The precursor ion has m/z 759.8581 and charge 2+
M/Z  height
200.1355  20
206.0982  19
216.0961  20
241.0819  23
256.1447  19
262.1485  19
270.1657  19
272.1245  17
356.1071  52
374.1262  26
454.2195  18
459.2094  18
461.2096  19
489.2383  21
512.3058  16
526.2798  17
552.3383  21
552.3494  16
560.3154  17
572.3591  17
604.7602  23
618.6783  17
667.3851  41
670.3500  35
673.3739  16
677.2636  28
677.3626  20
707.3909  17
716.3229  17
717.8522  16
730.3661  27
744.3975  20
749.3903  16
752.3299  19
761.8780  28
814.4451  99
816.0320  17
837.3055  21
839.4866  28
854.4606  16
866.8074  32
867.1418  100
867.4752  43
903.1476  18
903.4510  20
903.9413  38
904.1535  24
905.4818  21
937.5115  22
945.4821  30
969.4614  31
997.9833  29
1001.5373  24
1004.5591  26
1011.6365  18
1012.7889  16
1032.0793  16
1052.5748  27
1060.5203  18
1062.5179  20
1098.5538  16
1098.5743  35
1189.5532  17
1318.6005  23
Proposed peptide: SLEEDMFDGLILH
Confidence: firm
Also possible: none close
Modifications: none
Theoretical neutral mass: 1517.7072 Da
Bonds covered: 7 of 12
Neutral mass: 1517.702 Da
Cleavage: one end was not made by the enzyme
Stretches of unproven order: S1-L2, G9-H13
Peak assignments: {"459.2094": "b_4+", "552.3494": "y_5+", "667.3851": "y_6+", "814.4451": "y_7+", "945.4821": "y_8+", "1060.5203": "y_9+", "1189.5532": "y_10+", "1318.6005": "y_11+"}

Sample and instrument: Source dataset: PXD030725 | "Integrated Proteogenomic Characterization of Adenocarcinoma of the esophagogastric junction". The analysed material came from Homo sapiens. Experimental condition: material: esophagogastric junction tissue. Proteins were proteolysed with trypsin. Measurements were performed with autoflex as the instrument.